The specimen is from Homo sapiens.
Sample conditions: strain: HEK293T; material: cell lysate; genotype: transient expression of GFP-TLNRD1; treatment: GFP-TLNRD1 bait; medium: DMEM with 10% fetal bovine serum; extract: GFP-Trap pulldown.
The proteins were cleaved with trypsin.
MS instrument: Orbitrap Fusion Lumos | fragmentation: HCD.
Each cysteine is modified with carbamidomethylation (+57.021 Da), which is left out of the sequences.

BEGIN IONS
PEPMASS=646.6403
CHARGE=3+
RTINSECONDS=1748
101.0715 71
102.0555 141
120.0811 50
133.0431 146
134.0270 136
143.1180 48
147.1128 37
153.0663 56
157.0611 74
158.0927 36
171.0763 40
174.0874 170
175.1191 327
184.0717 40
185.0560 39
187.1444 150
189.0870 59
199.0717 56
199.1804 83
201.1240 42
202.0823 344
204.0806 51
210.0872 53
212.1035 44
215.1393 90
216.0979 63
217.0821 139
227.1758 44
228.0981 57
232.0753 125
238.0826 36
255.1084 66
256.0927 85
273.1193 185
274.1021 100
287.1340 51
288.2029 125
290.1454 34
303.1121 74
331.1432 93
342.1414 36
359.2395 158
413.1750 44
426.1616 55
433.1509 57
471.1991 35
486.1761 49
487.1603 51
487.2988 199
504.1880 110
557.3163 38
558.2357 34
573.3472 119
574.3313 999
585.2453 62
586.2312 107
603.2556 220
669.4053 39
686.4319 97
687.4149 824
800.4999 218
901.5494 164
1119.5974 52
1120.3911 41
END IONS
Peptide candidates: not identified
Precursor neutral mass: 1936.899 Da